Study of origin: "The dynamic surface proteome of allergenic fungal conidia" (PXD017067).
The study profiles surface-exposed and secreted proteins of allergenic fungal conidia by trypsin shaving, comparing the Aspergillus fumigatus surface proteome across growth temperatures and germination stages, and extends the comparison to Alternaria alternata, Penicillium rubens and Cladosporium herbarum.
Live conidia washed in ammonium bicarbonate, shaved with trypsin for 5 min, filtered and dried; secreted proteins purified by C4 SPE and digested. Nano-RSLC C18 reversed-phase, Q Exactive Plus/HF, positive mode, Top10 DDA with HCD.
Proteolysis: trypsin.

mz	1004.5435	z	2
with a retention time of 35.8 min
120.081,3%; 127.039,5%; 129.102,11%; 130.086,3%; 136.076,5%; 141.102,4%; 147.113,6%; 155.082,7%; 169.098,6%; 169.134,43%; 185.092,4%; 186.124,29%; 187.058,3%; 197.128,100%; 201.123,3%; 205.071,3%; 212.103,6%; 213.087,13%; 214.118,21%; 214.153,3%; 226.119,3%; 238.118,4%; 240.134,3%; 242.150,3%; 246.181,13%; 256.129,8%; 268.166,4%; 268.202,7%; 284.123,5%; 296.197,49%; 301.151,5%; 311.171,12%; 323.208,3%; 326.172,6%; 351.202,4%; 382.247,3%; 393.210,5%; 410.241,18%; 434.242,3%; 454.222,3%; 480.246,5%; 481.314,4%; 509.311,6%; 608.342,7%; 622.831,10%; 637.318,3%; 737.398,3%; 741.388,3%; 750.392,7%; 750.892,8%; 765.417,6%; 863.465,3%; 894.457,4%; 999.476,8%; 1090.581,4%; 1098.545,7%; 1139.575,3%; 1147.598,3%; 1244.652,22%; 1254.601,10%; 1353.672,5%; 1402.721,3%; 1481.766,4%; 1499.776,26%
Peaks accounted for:
* 147.113 = y1 +K
* 246.181 = y2 +V
* 637.318 = y5 +FED
* 765.417 = y6 +K
* 894.457 = y7 +E
* 1090.581 = y9 +PV
* 1147.598 = y10 +G
* 1244.652 = y11 +P
* 622.831 = y11++
* 1402.721 = y13 +GT
* 1499.776 = y14 +P
* 750.392 = y14++
* 214.118 = b2 +NV
* 311.171 = b3 +P
* 410.241 = b4 +V
* 509.311 = b5 +V
* 129.102 = y1-H2O
* 130.086 = y1-NH3
* 1481.766 = y14-H2O
* 741.388 = y14-H2O++
* 393.210 = b4-NH3
* 186.124 = a2
* 382.247 = a4
* 481.314 = a5
* 238.118 = int PGT-H2O
* 256.129 = int PGT
* 296.197 = int VPV
* 326.172 = int PVE
* 351.202 = int PGPV
* 480.246 = int PGPVE
* 608.342 = int PGPVEK
* 120.081 = imm(F)
* 750.892 = y14++ isotope
Likeliest peptide: NVPVVPGTPGPVEKFEDVK
Estimated confidence: confident, 99%
Other contenders: -
Error: +2.4 ppm
Explained intensity: 53%
Backbone bonds with an ion: 13 of 18
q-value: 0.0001
Source protein: Pyruvate carboxylase (AA0117_g6085, A0A177DP67)
Residues: 174-192
Neutral mass: 2007.072 Da
Peptide ends: one end was not made by the enzyme